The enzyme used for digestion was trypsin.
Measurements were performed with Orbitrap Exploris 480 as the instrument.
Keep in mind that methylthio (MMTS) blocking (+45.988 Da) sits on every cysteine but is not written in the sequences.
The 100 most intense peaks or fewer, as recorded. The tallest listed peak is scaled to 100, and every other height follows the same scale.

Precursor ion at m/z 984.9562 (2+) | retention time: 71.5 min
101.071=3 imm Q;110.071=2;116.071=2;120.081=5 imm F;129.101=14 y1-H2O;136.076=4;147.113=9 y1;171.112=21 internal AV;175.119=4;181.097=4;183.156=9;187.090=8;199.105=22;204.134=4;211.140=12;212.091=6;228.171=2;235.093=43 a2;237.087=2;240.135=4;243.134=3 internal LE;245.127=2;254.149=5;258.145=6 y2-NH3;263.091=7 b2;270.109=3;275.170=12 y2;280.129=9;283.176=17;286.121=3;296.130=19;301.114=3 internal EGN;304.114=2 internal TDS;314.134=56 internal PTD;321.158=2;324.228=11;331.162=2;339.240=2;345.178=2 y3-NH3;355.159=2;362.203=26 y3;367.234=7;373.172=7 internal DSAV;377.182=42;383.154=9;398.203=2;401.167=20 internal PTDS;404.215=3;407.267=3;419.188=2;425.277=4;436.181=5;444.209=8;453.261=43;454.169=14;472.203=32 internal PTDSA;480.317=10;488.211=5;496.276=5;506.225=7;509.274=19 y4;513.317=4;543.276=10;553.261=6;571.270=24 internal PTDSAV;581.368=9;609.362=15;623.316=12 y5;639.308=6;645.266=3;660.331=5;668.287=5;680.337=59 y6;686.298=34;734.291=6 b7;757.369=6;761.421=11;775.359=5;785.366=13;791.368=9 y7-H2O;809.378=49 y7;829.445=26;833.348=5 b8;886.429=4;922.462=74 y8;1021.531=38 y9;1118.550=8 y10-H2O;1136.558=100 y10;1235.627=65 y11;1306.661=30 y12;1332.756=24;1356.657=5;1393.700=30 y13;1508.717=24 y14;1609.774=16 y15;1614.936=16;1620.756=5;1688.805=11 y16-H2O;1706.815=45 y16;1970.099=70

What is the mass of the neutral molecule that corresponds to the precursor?
1967.898 Da [(m/z − 1.00728) × 2].

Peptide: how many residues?
The peptide has 18 residues.

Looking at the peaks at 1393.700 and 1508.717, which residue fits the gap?
Delta = 115.017; match: aspartate (D) (residue mass 115.027).

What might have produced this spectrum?
- CLPTDSAVDVLEGNFSQK 99%

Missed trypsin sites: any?
Missed sites: 0.

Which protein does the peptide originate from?
Guanylate cyclase (EOD39_8564, A0A662YZ26, Acipenser ruthenus), residues 2687 to 2704 (shared; other genes: 1).